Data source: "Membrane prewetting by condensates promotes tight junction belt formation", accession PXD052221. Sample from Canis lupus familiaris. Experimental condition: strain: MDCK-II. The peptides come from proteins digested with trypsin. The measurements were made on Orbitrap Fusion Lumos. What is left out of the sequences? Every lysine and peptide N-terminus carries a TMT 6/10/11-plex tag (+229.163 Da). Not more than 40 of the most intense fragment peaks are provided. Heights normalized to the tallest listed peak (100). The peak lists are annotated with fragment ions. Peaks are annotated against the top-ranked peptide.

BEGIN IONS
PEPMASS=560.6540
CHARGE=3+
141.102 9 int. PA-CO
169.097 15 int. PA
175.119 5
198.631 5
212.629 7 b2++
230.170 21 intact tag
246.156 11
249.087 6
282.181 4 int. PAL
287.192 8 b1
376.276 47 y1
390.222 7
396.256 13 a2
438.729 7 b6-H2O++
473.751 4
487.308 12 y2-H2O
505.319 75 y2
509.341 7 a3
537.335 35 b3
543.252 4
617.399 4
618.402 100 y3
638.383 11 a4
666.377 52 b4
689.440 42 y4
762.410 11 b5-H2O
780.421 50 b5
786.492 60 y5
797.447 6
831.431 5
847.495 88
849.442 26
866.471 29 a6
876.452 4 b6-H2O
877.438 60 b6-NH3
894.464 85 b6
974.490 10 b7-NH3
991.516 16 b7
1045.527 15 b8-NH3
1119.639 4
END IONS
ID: GHLENNPALEK [confident]
Modifications: only the fixed ones
Intensity explained: 82%
Bond coverage: 10 of 10
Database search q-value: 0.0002